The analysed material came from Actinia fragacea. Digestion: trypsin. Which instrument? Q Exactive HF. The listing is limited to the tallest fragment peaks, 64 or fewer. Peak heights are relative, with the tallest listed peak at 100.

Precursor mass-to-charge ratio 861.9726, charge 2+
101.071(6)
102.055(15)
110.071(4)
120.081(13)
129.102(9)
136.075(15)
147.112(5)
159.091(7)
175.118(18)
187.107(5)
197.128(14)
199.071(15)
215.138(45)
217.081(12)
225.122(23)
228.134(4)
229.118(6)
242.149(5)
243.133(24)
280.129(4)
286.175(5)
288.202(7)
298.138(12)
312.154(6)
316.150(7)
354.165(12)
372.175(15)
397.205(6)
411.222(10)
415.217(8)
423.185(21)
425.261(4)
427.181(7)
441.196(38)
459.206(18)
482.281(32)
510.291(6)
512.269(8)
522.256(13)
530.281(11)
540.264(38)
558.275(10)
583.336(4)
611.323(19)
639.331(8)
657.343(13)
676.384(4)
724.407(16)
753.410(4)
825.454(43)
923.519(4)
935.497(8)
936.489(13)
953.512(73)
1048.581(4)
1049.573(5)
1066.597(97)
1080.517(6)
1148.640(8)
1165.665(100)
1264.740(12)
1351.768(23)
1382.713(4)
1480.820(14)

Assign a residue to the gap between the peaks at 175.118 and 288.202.
The gap comes to 113.084. The residue that fits is leucine or isoleucine (L/I), residue mass 113.084.

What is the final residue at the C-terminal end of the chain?
R, that is, arginine.

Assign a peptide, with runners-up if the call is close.
EIESVVLQTLEGHLR
Posterior probability: 99%

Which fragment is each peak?
101.07 = imm. Q | 102.06 = a1 | 110.07 = imm. H | 175.12 = y1 | 187.11 = SV internal | 199.07 = ES-H2O internal | 215.14 = a2 | 217.08 = ES internal | 225.12 = b2-H2O | 242.15 = LQ internal | 243.13 = b2 | 286.18 = SVV internal | 288.20 = y2 | 298.14 = ESV-H2O internal | 316.15 = ESV internal | 354.17 = b3-H2O | 372.18 = b3 | 415.22 = ESVV internal | 425.26 = y3 | 441.20 = b4-H2O | 459.21 = b4 | 482.28 = y4 | 530.28 = a5 | 540.26 = b5-H2O | 558.28 = b5 | 583.34 = y10^2+ | 611.32 = y5 | 639.33 = b6-H2O | 657.34 = b6 | 676.38 = y12^2+ | 724.41 = y6 | 825.45 = y7 | 935.50 = y8-H2O | 936.49 = y8-NH3 | 953.51 = y8 | 1048.58 = y9-H2O | 1049.57 = y9-NH3 | 1066.60 = y9 | 1148.64 = y10-NH3 | 1165.67 = y10 | 1264.74 = y11 | 1351.77 = y12 | 1480.82 = y13

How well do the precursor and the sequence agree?
Referenced to the computed m/z of 861.9729, the error is -0.3 ppm.

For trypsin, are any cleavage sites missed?
Zero.

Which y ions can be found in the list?
y1, y2, y3, y4, y5, y6, y7, y8, y9, y10, y11, y12 and y13.

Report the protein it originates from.
Flotillin-2a-like (LOC116288931, A0A6P8H8U5, Actinia tenebrosa), residues 98 to 112; the same sequence is also encoded elsewhere (other genes: 1).